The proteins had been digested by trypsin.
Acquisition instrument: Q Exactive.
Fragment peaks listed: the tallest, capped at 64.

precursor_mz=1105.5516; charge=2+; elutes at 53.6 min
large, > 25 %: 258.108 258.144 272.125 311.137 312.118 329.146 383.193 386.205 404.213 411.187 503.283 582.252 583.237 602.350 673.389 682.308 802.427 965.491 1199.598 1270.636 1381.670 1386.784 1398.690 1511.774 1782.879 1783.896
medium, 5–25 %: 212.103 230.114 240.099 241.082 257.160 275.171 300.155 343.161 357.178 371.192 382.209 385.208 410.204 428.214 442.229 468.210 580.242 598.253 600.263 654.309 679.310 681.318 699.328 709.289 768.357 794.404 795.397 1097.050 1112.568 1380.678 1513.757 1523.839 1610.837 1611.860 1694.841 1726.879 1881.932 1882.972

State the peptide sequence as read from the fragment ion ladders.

For the precursor at m/z 1105.5516 in charge state 2+, the neutral mass is 2209.089 Da.

With water plus a proton (19.018) as the starting point, the y ladder from the C-terminus reads:
y2 275.171: +256.153 = possibly K + Q
y3 404.213: +129.042 = E
y4 503.283: +99.070 = V
y5 602.350: +99.067 = V
y6 673.389: +71.039 = A
y7 802.427: +129.038 = E
y8 965.491: +163.064 = Y
y9 1112.568: +147.077 = F
y10 1199.598: +87.030 = S
y11 1270.636: +71.038 = A
y12 1398.690: +128.054 = Q
y13 1511.774: +113.084 = L/I
y14 1610.837: +99.063 = V
y16 1782.879: +172.042 = possibly D + G
From the final y ion to the whole peptide (MH+): 427.22 = a gap of unknown composition

b series, N-terminal end first, starting from the mass of a proton (1.007):
b2 258.108: +257.101 = possibly A + W, or E + Q
b3 329.146: +71.038 = A
b4 428.214: +99.068 = V
b6 600.263: +172.049 = possibly D + G
b7 699.328: +99.065 = V

Result: [gap 257.101]AV[gap 172.049]VLQASFYEAVVE[gap 256.153], incomplete where a mass is shown. Any L could be I.

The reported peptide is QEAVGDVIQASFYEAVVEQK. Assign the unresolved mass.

257.101 = QE (calculated 257.101)
172.049 = GD (calculated 172.048)
256.153 = QK (calculated 256.154)
Whole peptide: calculated 2209.090 Da, measured 2209.089.

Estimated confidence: 99%
Explained peaks: b3+ at 329.146 | y4+ at 503.283 | b2+ at 258.108 | b4-NH3+ at 411.187 | y13+ at 1511.774 | b6-NH3+ at 583.237 | y3-H2O+ at 386.205 | y11+ at 1270.636 | y10+ at 1199.598 | int(VGD) at 272.125 | b6-H2O+ at 582.252 | y12+ at 1398.690 | y16+ M+1 at 1783.896 | y6+ at 673.389 | b3-NH3+ at 312.118 | b3-H2O+ at 311.137 | y8+ at 965.491 | y16+ at 1782.879 | b7-NH3+ at 682.308 | y5+ at 602.350 | y12-NH3+ at 1381.670 | y7+ at 802.427 | y2-NH3+ at 258.144 | y3+ at 404.213 | int(AVGD) at 343.161 | b7+ at 699.328 | y9+ at 1112.568 | b4+ at 428.214 | b6+ at 600.263 | b4-H2O+ at 410.204 | b2-H2O+ at 240.099 | b7-H2O+ at 681.318 | y2+ at 275.171 | b2-NH3+ at 241.082 | parent-NH3++ at 1097.050 | a2+ at 230.114 | y2-H2O+ at 257.160 | int(VGDV) at 371.192 | int(GDVI) at 385.208 | b8-NH3+ at 795.397 | y12-H2O+ at 1380.678 | y14+ at 1610.837 | b8-H2O+ at 794.404 | int(EAV) at 300.155 | b5-NH3+ at 468.210 | int(VEQ) at 357.178